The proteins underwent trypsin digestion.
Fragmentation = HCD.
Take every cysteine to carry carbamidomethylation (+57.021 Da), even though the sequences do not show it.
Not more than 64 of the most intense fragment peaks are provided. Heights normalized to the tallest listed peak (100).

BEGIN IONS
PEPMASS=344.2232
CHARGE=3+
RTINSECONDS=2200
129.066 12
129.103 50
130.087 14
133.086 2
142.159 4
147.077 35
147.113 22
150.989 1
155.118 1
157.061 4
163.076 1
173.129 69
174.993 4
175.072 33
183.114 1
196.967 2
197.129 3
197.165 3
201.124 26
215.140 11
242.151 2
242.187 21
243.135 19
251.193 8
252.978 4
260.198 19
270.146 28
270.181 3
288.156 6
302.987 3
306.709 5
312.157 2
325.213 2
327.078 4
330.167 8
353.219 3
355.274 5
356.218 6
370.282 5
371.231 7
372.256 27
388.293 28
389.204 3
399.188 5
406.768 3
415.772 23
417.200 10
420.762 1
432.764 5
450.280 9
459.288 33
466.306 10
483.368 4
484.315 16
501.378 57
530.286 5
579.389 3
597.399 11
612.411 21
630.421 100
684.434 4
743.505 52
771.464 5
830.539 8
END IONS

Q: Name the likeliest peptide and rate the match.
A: ISSLEIKLK
Chance of being right: 0.99

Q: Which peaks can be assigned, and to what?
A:
y1 147.113
y2 260.198
y3 388.293
y4 501.378
y4++ 251.193
y5 630.421
y6 743.505
y6++ 372.256
y7 830.539
y7++ 415.772
y8++ 459.288
b2 201.124
b3 288.156
b5 530.286
b7 771.464
y1-H2O 129.103
y1-NH3 130.087
y2-H2O 242.187
y3-H2O 370.282
y4-H2O 483.368
y5-H2O 612.411
y5-H2O++ 306.709
y7-H2O++ 406.768
y8-H2O++ 450.280
b2-H2O 183.114
b3-H2O 270.146
a2 173.129
internal SS-CO 147.077
internal SS-H2O 157.061
internal SS 175.072
internal LE-CO 215.140
internal LE 243.135
internal SLE-H2O 312.157
internal SLE 330.167
internal EIK-H2O 353.219
internal IKL 355.274
internal LEI 356.218
internal EIK 371.231
internal SSLE 417.200
internal LEIK 484.315

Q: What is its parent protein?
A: Coiled-coil domain-containing protein 91 (CCDC91, Q7Z6B0), residues 138 to 146.

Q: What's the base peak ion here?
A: m/z 630.421 represents y5, namely the last 5 residues (EIKLK), charge 1+.

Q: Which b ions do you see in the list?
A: b2, b3, b5 and b7.

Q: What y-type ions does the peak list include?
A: y1, y2, y3, y4, y5, y6, y7 and y8.